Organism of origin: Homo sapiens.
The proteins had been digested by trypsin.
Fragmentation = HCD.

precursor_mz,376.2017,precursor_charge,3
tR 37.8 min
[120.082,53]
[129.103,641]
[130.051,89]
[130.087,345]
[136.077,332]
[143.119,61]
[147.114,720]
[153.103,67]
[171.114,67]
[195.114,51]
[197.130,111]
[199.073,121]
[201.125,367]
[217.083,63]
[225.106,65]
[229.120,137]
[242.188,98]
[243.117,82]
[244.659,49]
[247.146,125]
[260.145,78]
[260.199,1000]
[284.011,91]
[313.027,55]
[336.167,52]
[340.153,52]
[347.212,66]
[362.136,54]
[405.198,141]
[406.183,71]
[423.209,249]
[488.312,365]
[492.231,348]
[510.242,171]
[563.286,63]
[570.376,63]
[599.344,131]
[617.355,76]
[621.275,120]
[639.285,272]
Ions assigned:
y1-H2O 129.103
y1-NH3 130.087
imm Y 136.077
y1 147.114
int(SE-H2O) 199.073
int(ID-CO) 201.125
int(SE) 217.083
int(ID) 229.120
y2-H2O 242.188
b2-NH3 243.117
y4^2 244.659
b2 260.145
y2 260.199
b3-H2O 405.198
b3-NH3 406.183
b3 423.209
y4 488.312
b4-H2O 492.231
b4 510.242
y5-H2O 599.344
y5 617.355
b5-H2O 621.275
b5 639.285
Call: KMYSEIDIK 99%
Chemical formula: C50H83N11O16S
Monoisotopic mass: 1125.5740 Da
Bond coverage: 6 of 8
Protein match: 116 kDa U5 small nuclear ribonucleoprotein component (EFTUD2, Q15029)
Location: 646-654
Organism: Homo sapiens
Precursor neutral mass: 1125.583 Da